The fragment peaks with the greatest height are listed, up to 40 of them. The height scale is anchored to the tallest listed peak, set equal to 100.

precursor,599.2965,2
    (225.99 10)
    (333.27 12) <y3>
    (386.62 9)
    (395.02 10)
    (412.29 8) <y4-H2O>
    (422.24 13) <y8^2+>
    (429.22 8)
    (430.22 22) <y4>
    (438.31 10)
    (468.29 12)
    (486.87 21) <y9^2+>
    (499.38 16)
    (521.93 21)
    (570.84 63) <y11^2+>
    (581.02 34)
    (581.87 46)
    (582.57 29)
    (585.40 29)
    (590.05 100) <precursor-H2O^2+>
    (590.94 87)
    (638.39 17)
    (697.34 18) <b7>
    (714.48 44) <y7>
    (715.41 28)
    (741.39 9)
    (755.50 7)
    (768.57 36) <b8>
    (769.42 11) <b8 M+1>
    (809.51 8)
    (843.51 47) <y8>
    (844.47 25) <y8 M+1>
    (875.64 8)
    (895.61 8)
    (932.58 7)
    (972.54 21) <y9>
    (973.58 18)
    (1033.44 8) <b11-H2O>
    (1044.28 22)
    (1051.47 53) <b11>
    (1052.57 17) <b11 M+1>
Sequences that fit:
  GPAEEGRAPGEK, 99%
Modifications: none
Elemental formula: C49H80N16O19
Calculated monoisotopic mass: 1196.5786 Da
Mass error: -0.1 ppm
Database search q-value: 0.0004
Protein match: Protein GREB1 (GREB1, Q4ZG55)
Residues: 1165-1176
Species: Homo sapiens
Measured neutral mass: 1196.578 Da

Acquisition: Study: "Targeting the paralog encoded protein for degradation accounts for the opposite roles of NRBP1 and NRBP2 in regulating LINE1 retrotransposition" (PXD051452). Species of origin: Homo sapiens. Digestion: trypsin. Fragment m/z values are accurate only to about 0.5.